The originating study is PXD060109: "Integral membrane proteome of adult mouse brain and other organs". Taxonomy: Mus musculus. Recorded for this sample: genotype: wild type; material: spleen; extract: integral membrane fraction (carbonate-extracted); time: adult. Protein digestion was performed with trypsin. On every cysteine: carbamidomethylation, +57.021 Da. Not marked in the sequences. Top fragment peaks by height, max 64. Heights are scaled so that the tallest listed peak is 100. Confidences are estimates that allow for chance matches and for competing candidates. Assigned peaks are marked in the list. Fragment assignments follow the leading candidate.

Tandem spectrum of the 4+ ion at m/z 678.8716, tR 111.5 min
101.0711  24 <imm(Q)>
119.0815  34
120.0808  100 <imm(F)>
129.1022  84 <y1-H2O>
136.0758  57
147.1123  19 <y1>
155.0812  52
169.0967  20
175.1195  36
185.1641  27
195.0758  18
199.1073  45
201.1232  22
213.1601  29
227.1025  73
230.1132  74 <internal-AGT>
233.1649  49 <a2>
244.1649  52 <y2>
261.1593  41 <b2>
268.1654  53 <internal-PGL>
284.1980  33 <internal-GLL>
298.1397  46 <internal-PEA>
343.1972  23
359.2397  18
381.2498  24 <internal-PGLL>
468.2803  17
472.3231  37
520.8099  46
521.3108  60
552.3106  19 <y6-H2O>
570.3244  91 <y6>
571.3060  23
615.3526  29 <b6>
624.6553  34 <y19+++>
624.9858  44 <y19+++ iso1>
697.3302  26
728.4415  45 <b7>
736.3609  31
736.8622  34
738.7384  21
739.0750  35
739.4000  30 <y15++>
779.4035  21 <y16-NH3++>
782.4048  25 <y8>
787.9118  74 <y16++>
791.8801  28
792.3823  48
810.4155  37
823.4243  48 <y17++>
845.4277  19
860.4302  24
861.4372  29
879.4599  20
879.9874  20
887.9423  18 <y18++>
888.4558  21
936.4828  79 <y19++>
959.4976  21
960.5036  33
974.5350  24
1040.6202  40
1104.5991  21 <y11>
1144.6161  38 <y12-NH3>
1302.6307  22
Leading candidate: LFISPGLLPEAPTQSGPPKPDPAGTPK [98%]
Modifications: none
Molecular formula: C125H198N30O37
Calculated mass: 2711.4534 Da
Error: +1.4 ppm
Backbone bonds with an ion: 13 of 26
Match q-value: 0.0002
Source protein: Protein GPR108 (Gpr108, Q91WD0)
Location: 138-164
Organism: Mus musculus
Precursor neutral mass: 2711.457 Da